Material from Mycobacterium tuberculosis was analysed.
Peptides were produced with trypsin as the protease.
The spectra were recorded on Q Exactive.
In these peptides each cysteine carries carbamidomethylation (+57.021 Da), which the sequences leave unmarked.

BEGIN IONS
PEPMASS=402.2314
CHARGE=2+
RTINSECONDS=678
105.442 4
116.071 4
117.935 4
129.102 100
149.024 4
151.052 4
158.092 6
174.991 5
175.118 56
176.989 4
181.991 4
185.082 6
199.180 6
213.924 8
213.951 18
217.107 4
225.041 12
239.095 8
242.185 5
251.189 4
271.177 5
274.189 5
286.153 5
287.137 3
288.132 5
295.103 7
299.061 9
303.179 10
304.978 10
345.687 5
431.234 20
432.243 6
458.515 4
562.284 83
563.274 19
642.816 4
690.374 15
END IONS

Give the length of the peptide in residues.
7 residues.

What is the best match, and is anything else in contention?
IKMQGAR 99%

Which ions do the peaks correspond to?
175.118 = y1 +R, 303.179 = y3 +GA, 431.234 = y4 +Q, 690.374 = y6 +KM, 345.687 = y6^2, 242.185 = b2 +IK, 158.092 = y1-NH3, 286.153 = y3-NH3